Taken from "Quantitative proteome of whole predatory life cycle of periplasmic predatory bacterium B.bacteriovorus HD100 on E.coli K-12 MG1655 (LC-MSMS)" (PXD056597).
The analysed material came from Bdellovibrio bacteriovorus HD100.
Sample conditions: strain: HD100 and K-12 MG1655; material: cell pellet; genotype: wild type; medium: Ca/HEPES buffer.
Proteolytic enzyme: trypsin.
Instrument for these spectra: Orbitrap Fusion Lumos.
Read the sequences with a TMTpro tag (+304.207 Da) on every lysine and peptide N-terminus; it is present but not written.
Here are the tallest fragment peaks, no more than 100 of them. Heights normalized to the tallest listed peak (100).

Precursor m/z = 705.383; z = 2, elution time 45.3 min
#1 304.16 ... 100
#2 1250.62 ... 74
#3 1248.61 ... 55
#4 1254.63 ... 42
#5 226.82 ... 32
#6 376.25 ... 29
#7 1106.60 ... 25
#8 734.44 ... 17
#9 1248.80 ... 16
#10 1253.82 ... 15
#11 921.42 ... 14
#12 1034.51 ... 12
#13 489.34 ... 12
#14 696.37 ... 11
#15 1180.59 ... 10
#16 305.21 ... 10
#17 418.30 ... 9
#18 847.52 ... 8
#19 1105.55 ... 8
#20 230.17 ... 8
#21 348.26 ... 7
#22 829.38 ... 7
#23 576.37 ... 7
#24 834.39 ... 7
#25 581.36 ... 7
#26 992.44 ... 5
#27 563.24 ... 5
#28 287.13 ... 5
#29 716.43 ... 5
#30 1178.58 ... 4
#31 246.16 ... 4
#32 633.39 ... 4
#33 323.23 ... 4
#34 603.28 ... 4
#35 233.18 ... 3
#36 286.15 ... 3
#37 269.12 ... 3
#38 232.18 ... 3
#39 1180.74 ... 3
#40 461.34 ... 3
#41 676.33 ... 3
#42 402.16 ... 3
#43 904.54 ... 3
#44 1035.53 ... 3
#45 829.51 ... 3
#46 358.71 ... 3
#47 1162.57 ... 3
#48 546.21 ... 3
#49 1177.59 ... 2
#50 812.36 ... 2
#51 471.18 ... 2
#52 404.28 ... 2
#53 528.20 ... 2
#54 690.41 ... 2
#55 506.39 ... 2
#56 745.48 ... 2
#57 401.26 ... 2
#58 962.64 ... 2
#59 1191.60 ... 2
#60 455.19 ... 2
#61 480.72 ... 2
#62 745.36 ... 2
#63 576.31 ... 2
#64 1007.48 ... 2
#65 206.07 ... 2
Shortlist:
1. AISGTIGSDER	confident, 99%
PTMs: only the fixed ones | Molecular formula: C52[13C]7H101N15[15N]2O22 | Theoretical neutral mass: 1408.7483 Da | Intensity explained: 45% | Bond coverage: 8 of 10 | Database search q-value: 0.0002 | From protein: Adenylate cyclase (cyaA, Q6MNW4) | Protein's organism: Bdellovibrio bacteriovorus | Residues the ladder does not order: S8-D9, E10-R11
Explained peaks: 304.16 = y2, 376.25 = b1, 1106.60 = b9, 734.44 = b5, 921.42 = y9, 1034.51 = y10, 489.34 = b2, 696.37 = precursor-H2O++, 305.21 = whole tag, 847.52 = b6, 348.26 = a1, 576.37 = b3, 834.39 = y8, 563.24 = y5, 287.13 = y2-NH3, 716.43 = b5-H2O, 633.39 = b4, 286.15 = y2-H2O, 461.34 = a2, 402.16 = y3-NH3, 904.54 = b7, 829.51 = b6-H2O, 546.21 = y5-NH3